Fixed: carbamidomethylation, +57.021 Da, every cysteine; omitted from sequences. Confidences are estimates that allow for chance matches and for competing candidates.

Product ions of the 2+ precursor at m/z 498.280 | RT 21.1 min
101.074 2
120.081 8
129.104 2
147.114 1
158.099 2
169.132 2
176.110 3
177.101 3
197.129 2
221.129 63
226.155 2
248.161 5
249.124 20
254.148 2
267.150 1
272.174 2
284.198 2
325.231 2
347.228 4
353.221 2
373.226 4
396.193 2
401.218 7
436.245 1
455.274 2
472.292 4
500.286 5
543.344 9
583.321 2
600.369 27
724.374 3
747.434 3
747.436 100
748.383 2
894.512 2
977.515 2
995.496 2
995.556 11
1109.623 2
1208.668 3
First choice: TFFGPVVTK [confident, 99%]
Modifications: none
Formula: C49H74N10O12
Calculated monoisotopic mass: 994.5488 Da
Precursor neutral mass: 994.545 Da
Fragment annotation:
* 120.081 = imm. F
* 129.104 = y1-H2O
* 147.114 = y1
* 169.132 = internal PV-CO
* 197.129 = internal PV
* 221.129 = a2
* 248.161 = y2
* 249.124 = b2
* 254.148 = internal GPV
* 272.174 = y5++
* 347.228 = y3
* 396.193 = b3
* 401.218 = internal FGPV
* 543.344 = y5
* 600.369 = y6
* 747.436 = y7
* 894.512 = y8
* 995.556 = precursor

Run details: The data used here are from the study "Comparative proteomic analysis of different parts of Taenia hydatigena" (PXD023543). Sample organism: Taenia hydatigena. Protein digestion was performed with trypsin. The data come from TripleTOF 5600.